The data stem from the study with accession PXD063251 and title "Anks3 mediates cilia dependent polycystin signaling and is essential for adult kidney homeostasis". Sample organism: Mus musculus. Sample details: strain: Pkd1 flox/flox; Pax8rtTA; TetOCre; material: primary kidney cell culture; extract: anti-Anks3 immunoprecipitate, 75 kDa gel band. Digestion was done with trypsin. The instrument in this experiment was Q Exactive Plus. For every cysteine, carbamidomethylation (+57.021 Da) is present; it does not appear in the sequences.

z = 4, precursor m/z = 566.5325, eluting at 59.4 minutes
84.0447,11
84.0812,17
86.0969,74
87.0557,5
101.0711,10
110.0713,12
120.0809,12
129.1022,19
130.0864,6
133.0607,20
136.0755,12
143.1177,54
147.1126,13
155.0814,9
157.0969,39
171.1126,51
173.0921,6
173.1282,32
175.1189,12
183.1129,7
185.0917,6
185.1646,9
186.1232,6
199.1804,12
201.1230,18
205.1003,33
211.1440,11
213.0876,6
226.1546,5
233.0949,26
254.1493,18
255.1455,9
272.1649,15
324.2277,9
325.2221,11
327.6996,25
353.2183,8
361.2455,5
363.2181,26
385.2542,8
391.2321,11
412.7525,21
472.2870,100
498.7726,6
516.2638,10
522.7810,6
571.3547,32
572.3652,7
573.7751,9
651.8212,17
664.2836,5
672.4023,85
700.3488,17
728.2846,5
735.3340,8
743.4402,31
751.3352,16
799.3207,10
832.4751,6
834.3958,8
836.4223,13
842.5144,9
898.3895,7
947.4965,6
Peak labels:
  175.1189 y(1)
  516.2638 y(9)++
  573.7751 y(10)++
  651.8212 y(12)++
  700.3488 y(13)++
  751.3352 b(7)
  84.0447 immonium E-H2O
  86.0969 immonium L/I
  101.0711 immonium Q
  120.0809 immonium F
Match: RFESSSGLPGVDETGQTRPSR 90%
Mods: none
Chemical formula: C93H151N31O35
Theoretical neutral mass: 2262.0989 Da
Bond coverage: 6 of 20